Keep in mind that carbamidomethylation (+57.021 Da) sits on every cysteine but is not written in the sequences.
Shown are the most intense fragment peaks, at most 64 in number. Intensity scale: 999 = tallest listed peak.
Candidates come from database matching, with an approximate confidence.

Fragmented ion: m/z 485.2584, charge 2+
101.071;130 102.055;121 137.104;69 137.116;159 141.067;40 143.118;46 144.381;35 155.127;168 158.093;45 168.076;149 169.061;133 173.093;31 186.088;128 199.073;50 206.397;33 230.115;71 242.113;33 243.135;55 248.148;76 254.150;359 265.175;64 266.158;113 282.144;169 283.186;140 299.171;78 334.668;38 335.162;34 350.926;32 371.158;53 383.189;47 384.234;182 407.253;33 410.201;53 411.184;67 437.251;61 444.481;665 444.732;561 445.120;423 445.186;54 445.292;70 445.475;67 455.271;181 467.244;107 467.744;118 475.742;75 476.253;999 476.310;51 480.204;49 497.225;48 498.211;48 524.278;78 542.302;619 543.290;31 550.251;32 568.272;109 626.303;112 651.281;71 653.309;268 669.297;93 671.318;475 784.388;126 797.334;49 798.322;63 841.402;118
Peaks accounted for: 476.253 prec-18(2+), 542.302 y5, 384.234 y3, 455.271 y4, 282.144 b3-17, 155.127 y1, 137.116 y1-18, 168.076 b2-18, 283.186 y2, 169.061 b2-17, 101.071 a1, 186.088 b2, 102.055 immonium E, 266.158 y2-17, 568.272 b6-18, 299.171 b3, 230.115 internal TQ, 411.184 b4-17, 265.175 y2-18, 243.135 internal IE, 410.201 b4-18, 158.093 a2, 173.093 internal AT
Peptide call: QGIESATQK[Label:13C(6)15N(2)] - high
Modifications: a heavy SILAC label on K9 | Error: +0.4 ppm | Backbone bonds with an ion: 7 of 8 | Species: Escherichia coli | Observed mass: 968.502 Da | Order not fixed by the main ion series: Q1-G2

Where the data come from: The sample originates from Escherichia coli. SILAC-labelled E. coli lysates were enriched for proteins binding immobilised promoter DNA versus scrambled DNA, digested and analysed by LC-MS/MS on an LTQ Orbitrap Elite. Protein digestion was performed with trypsin. Mass spectrometer LTQ Orbitrap Elite, fragmentation HCD.